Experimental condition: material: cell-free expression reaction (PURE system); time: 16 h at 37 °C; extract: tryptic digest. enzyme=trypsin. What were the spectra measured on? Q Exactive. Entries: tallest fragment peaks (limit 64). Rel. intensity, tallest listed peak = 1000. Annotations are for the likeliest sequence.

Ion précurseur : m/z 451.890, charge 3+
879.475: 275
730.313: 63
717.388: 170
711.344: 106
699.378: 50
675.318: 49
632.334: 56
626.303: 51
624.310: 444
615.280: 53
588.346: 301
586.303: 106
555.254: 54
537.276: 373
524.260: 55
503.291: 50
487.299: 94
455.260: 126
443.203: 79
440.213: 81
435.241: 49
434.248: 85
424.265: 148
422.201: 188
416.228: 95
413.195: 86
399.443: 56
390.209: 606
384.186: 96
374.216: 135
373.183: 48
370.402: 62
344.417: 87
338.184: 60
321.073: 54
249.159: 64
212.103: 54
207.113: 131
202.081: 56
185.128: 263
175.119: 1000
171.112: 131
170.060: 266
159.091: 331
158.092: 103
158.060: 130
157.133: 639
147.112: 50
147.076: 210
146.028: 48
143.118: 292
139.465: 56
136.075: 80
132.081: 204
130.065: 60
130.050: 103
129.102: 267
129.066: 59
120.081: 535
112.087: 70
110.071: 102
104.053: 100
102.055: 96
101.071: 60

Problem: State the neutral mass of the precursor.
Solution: 1352.648 Da, i.e. (m/z − 1.00728) × 3.

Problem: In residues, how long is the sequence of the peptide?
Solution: Its length is 11 residues.

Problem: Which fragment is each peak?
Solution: y1 175.119 | y3 390.209 | imm. F 120.081 | y5 624.310 | y4 537.276 | imm. W 159.091 | y6 711.344 | b2++ 158.092 | imm. E 102.055 | a3 416.228 | imm. R-NH3 112.087 | imm. Q 101.071 | b4-NH3 555.254 | y3-NH3 373.183

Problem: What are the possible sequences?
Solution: WKEQASSFTNR
Confidence: 0.99
Could also be: none in contention